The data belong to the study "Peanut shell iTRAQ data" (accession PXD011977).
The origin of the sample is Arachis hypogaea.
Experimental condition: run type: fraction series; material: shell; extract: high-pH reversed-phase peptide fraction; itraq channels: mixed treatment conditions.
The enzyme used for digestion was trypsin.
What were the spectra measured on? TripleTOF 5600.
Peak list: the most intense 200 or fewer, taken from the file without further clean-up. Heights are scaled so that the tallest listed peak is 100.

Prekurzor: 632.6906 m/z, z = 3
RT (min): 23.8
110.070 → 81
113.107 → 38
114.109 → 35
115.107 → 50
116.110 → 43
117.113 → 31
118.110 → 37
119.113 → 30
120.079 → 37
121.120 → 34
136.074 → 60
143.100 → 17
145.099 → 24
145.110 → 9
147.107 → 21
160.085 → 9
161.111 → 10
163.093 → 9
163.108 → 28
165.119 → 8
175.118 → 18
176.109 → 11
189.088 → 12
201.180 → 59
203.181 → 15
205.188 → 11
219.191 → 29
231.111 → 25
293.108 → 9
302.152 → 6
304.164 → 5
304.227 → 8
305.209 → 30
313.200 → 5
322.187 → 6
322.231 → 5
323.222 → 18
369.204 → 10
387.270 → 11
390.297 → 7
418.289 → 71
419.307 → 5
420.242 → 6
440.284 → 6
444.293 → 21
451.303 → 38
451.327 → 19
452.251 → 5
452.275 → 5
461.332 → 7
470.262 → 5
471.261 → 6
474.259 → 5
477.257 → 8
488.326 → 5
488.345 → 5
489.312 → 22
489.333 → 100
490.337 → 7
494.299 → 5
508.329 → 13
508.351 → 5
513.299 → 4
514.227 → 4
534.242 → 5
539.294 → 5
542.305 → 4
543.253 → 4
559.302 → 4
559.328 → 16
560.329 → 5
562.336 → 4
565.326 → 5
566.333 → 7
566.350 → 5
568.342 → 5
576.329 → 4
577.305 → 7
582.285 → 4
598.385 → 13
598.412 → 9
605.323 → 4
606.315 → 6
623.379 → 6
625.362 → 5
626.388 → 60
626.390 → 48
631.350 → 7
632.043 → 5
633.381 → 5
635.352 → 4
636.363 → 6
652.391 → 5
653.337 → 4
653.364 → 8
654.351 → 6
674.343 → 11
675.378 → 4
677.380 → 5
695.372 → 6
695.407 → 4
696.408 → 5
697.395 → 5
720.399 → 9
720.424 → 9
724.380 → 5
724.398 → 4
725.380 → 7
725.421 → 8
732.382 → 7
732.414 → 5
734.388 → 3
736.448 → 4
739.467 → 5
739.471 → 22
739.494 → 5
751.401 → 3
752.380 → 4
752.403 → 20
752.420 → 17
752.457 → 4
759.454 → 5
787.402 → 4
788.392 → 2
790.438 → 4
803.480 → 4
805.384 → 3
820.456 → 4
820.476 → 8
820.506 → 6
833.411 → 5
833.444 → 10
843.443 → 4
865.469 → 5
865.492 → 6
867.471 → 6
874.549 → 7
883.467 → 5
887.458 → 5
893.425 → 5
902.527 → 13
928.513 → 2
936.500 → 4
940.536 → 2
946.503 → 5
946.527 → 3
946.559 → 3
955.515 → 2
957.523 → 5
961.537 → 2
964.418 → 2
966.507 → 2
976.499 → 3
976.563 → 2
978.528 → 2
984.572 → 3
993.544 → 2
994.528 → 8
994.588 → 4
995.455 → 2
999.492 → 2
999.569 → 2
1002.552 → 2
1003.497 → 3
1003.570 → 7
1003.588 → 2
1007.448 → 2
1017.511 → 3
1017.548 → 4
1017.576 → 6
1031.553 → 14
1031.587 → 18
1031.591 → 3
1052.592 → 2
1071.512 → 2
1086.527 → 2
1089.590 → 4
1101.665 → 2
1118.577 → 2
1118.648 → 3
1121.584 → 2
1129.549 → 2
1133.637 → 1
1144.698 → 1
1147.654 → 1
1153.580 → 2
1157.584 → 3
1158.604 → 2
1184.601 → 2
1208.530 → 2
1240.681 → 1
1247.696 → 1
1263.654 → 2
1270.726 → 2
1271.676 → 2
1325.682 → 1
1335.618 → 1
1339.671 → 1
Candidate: (itraq8)-LAHLYEIGEDK(itraq8) (0.99)
Mods: an iTRAQ 8-plex tag on the N-terminus and an iTRAQ 8-plex tag on K11 | Formula: C72[13C]14H138N20[15N]2O25 | Theoretical neutral mass: 1895.0614 Da | Share of listed intensity explained: 42% | Cleavages seen: 9 of 10 | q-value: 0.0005 | Order not shown by the fragments: G8-E9
Peak identities:
  110.070 immonium H
  113.107 tag reporter
  114.109 tag reporter
  115.107 tag reporter
  116.110 tag reporter
  117.113 tag reporter
  118.110 tag reporter
  119.113 tag reporter
  121.120 tag reporter
  136.074 immonium Y
  305.209 whole tag
  322.187 AHL internal
  390.297 a1
  418.289 b1
  451.327 y1
  461.332 a2
  489.333 b2
  490.337 b2 13C
  543.253 HLYE internal
  566.350 y2
  598.385 a3
  626.390 b3
  677.380 y3-H2O
  695.372 y9-H2O^2
  734.388 y4-H2O
  739.471 b4
  752.403 y4
  865.492 y5
  902.527 b5
  994.528 y6
  1003.588 a6
  1031.587 b6
  1157.584 y7